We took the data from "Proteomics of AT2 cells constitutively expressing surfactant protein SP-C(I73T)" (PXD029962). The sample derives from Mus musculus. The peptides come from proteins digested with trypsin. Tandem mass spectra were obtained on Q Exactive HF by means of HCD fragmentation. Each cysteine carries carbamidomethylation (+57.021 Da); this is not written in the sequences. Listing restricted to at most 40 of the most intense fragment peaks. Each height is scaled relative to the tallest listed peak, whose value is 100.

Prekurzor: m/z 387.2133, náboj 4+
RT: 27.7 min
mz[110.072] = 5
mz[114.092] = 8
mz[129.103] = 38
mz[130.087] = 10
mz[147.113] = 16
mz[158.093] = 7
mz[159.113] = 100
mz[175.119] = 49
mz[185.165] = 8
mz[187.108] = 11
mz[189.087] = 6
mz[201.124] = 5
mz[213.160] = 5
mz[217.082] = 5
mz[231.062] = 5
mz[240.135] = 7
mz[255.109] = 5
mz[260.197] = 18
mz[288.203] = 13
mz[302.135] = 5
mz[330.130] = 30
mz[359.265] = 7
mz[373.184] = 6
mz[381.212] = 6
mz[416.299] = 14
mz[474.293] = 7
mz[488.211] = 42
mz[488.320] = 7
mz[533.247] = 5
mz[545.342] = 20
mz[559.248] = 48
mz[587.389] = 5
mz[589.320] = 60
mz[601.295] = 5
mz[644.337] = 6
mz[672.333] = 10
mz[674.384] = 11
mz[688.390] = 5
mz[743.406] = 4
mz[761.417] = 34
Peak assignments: 158.093 y1-NH3, 175.119 y1, 201.124 a2, 288.203 y2, 373.184 int. DRT, 381.212 y6 2+, 416.299 y3, 488.211 int. DRTD, 545.342 y4, 601.295 b5, 644.337 a6, 672.333 b6, 674.384 y5, 743.406 y6-H2O, 761.417 y6
Top hit: IDRTDAISEEKLR [99%]
Modifications: none
Elemental formula: C64H112N20O24
Calculated mass: 1544.8158 Da
Explained intensity: 35%
Source protein: Small COPII coat GTPase SAR1A (Sar1a, P36536)
Taxon: Mus musculus
Order not shown by the fragments: I1-D5